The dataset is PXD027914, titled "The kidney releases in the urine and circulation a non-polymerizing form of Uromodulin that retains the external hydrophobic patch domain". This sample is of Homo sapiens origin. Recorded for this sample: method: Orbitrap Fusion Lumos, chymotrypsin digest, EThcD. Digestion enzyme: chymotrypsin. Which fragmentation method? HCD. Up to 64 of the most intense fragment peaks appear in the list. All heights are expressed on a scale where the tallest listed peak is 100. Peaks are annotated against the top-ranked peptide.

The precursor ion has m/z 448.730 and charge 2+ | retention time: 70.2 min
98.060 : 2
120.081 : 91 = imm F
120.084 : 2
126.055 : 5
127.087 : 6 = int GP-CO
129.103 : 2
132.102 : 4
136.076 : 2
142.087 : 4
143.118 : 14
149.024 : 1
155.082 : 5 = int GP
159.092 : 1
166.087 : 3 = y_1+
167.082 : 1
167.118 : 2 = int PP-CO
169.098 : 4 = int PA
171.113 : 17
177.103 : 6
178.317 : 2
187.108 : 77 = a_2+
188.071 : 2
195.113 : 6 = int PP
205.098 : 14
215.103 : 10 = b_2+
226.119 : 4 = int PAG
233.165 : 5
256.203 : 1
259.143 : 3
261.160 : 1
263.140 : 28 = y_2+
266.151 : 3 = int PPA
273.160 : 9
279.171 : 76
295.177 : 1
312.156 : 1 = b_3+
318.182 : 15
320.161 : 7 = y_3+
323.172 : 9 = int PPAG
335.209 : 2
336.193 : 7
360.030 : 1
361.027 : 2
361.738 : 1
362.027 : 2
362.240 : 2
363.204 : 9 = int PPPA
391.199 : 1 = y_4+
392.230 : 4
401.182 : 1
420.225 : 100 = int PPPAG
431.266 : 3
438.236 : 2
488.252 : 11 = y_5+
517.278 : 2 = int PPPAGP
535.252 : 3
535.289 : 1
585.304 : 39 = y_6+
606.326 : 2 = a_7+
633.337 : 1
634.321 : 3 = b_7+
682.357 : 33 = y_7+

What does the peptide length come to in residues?
9 residues.

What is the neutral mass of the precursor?
The value is 895.445 Da, the product of (m/z − 1.00728) and 2.

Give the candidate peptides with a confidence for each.
DVPPPAGPF [very strong]